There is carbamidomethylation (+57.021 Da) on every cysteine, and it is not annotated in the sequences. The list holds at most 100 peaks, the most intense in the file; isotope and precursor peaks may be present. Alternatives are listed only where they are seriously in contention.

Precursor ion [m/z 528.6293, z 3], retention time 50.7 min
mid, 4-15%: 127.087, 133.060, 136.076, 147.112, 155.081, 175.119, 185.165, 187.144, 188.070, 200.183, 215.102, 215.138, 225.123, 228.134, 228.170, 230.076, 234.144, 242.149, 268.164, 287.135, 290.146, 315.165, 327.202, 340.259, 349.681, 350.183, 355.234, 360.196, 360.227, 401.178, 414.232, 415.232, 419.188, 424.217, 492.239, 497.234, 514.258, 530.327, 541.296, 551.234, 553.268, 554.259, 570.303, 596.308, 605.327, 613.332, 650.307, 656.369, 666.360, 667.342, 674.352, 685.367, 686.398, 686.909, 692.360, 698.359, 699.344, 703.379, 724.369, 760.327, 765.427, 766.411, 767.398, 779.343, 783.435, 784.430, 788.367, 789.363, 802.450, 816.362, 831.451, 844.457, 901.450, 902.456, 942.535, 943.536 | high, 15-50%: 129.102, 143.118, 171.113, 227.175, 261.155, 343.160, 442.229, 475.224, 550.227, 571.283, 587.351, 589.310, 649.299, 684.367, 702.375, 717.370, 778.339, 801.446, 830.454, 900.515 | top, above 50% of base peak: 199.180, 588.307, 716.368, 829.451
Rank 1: AVTGQNLVVDGGLVKN
Conf.: 99%
Modifications: none | Formula: C68H118N20O23 | Calculated mass: 1582.8679 Da | Explained intensity: 30% | Precursor neutral mass: 1582.866 Da | Residues whose order the peaks leave open: A1-V2, T3-N6, G12-L13
Fragment annotation: 801.446 y8 | 143.118 a2 | 702.375 y7 | 684.367 b7 | 261.155 y2 | 571.283 b6 | 587.351 y6 | 343.160 int. DGGL | 171.113 b2 | 900.515 y9 | 667.342 b7-NH3 | 327.202 int. NLV | 802.450 y8 isotope | 783.435 b8 | 228.134 int. GGL | 666.360 b7-H2O | 703.379 y7 isotope | 133.060 y1 | 401.178 int. TGQN | 360.227 y3 | 685.367 b7 isotope | 554.259 b6-NH3 | 530.327 y5 | 766.411 b8-NH3 | 230.076 int. DGG | 287.135 int. TGQ | 656.369 a7 | 553.268 b6-H2O | 765.427 b8-H2O

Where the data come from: Cleavage enzyme: trypsin. Mass spectrometer Q Exactive, fragmentation HCD.